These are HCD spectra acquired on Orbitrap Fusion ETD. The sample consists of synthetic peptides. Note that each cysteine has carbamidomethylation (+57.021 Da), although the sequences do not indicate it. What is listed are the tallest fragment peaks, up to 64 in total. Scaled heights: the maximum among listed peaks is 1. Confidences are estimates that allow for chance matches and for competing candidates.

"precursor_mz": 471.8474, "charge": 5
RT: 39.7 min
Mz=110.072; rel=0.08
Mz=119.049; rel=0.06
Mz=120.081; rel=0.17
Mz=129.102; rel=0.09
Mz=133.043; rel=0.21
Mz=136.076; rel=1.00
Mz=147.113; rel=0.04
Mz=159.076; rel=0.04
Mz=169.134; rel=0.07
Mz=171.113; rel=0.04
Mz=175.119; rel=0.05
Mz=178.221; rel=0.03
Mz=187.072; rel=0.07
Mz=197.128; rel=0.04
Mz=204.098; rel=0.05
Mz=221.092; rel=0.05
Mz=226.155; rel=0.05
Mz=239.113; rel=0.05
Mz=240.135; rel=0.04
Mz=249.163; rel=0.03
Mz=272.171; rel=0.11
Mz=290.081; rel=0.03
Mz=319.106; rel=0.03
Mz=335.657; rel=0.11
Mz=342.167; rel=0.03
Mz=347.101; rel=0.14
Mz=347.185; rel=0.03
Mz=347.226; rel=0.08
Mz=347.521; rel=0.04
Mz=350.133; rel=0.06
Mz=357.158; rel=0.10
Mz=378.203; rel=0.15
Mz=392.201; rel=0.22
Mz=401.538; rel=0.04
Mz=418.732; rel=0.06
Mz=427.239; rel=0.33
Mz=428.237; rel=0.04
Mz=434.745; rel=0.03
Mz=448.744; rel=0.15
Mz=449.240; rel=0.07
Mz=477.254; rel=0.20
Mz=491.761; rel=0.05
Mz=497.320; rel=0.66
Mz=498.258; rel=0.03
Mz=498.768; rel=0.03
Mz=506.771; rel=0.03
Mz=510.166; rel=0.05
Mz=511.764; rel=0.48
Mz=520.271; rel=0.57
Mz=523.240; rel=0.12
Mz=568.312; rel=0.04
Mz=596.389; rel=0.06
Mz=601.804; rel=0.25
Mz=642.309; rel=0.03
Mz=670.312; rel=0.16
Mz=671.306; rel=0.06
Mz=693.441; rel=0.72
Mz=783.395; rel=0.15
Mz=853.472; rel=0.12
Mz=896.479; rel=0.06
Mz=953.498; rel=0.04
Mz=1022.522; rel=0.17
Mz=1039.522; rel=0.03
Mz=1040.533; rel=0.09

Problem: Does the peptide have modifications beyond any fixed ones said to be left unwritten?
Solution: Modifications to report: none.

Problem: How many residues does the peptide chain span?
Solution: Residue count: 20.

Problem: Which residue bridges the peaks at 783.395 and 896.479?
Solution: A residue mass of 113.084, that of leucine or isoleucine (L/I), matches the observed gap of 113.084.

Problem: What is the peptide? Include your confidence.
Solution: HTFHFLLGSIYGECPVPKPR
Confidence: high

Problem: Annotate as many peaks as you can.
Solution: 175.119 y1, 272.171 y2, 497.320 y4, 249.163 y4++, 596.389 y5, 693.441 y6, 347.226 y6++, 853.472 y7, 427.239 y7++, 491.761 y8++, 520.271 y9++, 347.185 y9+++, 601.804 y10++, 401.538 y10+++, 239.113 b2, 523.240 b4, 670.312 b5, 335.657 b5++, 783.395 b6, 392.201 b6++, 896.479 b7, 448.744 b7++, 953.498 b8, 477.254 b8++, 1040.533 b9, 1022.522 b9-H2O, 511.764 b9-H2O++, 568.312 b10-H2O++, 642.309 a5, 159.076 internal GE-CO, 169.134 internal PV-CO, 171.113 internal LG, 187.072 internal GE, 197.128 internal PV, 221.092 internal YG, 226.155 internal PK, 290.081 internal EC, 347.101 internal GEC, 350.133 internal YGE, 357.158 internal CPV, 510.166 internal YGEC, 110.072 immonium H, 120.081 immonium F, 133.043 immonium C(cam), 136.076 immonium Y, 347.521 y9+++ isotope, 449.240 b7++ isotope, 671.306 b5 isotope